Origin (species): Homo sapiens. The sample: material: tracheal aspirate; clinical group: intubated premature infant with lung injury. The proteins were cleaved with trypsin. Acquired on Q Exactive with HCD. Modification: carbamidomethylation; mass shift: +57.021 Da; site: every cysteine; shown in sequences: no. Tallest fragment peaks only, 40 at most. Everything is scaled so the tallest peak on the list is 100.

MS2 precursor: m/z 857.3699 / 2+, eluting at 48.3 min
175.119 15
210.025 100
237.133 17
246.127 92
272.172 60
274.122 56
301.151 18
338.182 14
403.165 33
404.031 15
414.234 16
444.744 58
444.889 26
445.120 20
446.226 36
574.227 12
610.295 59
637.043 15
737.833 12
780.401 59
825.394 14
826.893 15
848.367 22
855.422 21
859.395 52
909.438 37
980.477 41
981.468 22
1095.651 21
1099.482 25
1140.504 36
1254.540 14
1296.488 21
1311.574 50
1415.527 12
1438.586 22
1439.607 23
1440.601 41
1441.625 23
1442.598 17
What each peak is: 175.119 is y1 | 246.127 is a2 | 274.122 is b2 | 338.182 is y2 | 403.165 is b3 | 446.226 is y8-H2O++ | 574.227 is b5 | 610.295 is y5 | 780.401 is y7 | 848.367 is parent-H2O++ | 909.438 is y8 | 980.477 is y9 | 1140.504 is y10 | 1254.540 is y11 | 1311.574 is y12 | 1440.601 is y13
Leading candidate: CLEGNCAEGLGTNYR (confidence 99%)
Mods: only the fixed ones; Formula: C68H108N22O26S2; Calculated monoisotopic mass: 1712.7247 Da; Explained intensity: 49%; Bonds covered: 10 of 14; Organism: Homo sapiens; Residues the ladder does not order: C1-L2, G9-L10, G11-N13